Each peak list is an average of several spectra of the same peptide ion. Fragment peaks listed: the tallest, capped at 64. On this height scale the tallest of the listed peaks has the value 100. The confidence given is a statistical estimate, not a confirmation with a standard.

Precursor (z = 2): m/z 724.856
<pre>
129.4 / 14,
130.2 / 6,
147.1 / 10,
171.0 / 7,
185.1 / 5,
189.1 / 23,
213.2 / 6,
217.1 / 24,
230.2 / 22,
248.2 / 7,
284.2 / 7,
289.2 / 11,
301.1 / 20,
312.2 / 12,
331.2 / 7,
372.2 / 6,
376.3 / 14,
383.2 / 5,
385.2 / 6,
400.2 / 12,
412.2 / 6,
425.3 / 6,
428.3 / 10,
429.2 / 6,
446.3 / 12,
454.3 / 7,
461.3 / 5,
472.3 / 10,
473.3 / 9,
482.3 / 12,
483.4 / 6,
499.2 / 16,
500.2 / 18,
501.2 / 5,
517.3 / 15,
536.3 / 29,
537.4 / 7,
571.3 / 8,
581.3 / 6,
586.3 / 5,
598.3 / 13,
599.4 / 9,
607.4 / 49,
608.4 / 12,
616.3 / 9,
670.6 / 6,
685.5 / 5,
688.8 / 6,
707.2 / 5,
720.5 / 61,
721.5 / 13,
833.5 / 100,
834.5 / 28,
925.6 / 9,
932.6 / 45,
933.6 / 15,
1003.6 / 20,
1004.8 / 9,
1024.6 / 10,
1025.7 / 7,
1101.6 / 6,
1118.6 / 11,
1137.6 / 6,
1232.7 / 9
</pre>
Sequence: SENDAVILAC[Carbamidomethyl]GATK
Probability correct: 0.99
Mods: carbamidomethylation on C10
Calculated monoisotopic mass: 1447.6977 Da
Explained intensity: 70%
Bonds covered: 11 of 13
Identified fragments: y1 147.1 | a2 189.1 | b2 217.1 | y2-H2O 230.2 | y2 248.2 | b3 331.2 | y4 376.3 | b4-H2O 428.3 | b4 446.3 | b5-H2O 499.2 | b5-NH3 500.2 | b5-NH3+i 501.2 | b5 517.3 | y5 536.3 | y5+i 537.4 | b6-H2O 598.3 | y6 607.4 | y6+i 608.4 | b6 616.3 | y7 720.5 | y7+i 721.5 | y8 833.5 | y8+i 834.5 | y9 932.6 | y9+i 933.6 | y10 1003.6 | y10+i 1004.8 | y11-NH3 1101.6 | y11 1118.6 | y12 1232.7

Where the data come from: Sample from Zea mays. Ion dissociation was performed by HCD. Fragment masses are of low resolution, good to about 0.5 m/z.